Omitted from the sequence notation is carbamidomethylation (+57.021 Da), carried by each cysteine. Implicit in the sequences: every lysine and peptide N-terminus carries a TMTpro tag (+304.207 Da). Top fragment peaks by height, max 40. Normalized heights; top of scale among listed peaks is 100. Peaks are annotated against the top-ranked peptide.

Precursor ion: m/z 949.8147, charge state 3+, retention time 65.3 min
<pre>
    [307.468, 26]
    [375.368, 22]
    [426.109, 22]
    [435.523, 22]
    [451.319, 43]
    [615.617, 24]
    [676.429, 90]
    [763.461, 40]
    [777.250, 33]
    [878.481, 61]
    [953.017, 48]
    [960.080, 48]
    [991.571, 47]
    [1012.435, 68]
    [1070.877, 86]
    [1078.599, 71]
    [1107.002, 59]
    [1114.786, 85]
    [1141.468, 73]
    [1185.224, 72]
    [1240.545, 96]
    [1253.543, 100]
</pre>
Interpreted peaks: 451.32 y(1), 676.43 y(3), 763.46 y(4), 878.48 y(5), 991.57 y(6), 1078.60 y(7), 1012.44 b(6), 1141.47 b(7), 1240.55 b(8)
Ranked matches:
* ECSEAMEVETSVISIDSPQK | 0.90
Mods: only the fixed ones
Elemental formula: C107[13C]14H201N25[15N]4O44S2
Error: +1.7 ppm
Matched intensity: 48%
Species: Homo sapiens

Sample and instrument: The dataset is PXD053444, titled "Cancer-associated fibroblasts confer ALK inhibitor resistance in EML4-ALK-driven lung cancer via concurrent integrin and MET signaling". The sample was sourced from Homo sapiens. The sample: run type: fraction series; extract: whole proteome (no phospho-enrichment); tmt channels: vehicle (DMSO) or ALK inhibitor (AL1), monoculture or coculture with fibroblasts, 4 replicates each; fraction: 06. Proteolysis was carried out with trypsin. Data acquired on Q Exactive.